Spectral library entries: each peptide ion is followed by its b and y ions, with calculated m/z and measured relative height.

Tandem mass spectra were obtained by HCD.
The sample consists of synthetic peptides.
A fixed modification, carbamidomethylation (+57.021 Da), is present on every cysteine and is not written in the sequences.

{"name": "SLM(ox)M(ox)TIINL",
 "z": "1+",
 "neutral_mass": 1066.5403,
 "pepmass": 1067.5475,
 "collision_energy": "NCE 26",
 "mzs": [348.159, 495.194, 596.242, 709.326, 720.396, 822.410, 936.453],
 "intensities": [191, 250, 780, 1000, 87, 791, 232],
 "label": ["b3", "b4", "b5", "b6", "y6", "b7", "b8"]}

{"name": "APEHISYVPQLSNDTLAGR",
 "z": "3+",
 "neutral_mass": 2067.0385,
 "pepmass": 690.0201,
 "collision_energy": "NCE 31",
 "mzs": [169.097, 175.119, 232.140, 298.140, 303.178, 399.693, 416.262, 417.209, 449.227, 473.751, 497.753, 517.309, 537.781, 548.283, 561.783, 586.307, 618.325, 632.336, 635.315, 635.841, 661.841, 746.379, 798.378, 833.411, 897.446, 946.495, 994.499, 1074.554, 1122.558, 1171.607, 1235.642],
 "intensities": [35, 71, 123, 11, 164, 49, 138, 24, 52, 23, 85, 330, 24, 210, 80, 771, 54, 234, 93, 14, 14, 377, 349, 966, 1000, 582, 13, 105, 141, 185, 16],
 "label": ["b2", "y1", "y2", "b3", "y3", "b7++", "y4", "y8++", "b8++", "y9++", "b9++", "y5", "y10++", "b5", "b10++", "y11++", "b11++", "y6", "b6", "y12++", "b12++", "y7", "b7", "y8", "b8", "y9", "b9", "y10", "b10", "y11", "b11"]}

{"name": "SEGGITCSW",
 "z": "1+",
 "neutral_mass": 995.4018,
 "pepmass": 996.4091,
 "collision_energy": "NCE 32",
 "mzs": [205.097, 217.082, 274.103, 292.129, 331.125, 444.209, 452.160, 545.257, 553.208, 666.292, 705.287, 780.334, 792.319],
 "intensities": [288, 339, 132, 868, 1000, 426, 537, 319, 244, 38, 98, 25, 43],
 "label": ["y1", "b2", "b3", "y2", "b4", "b5", "y3", "b6", "y4", "y5", "b7", "y7", "b8"]}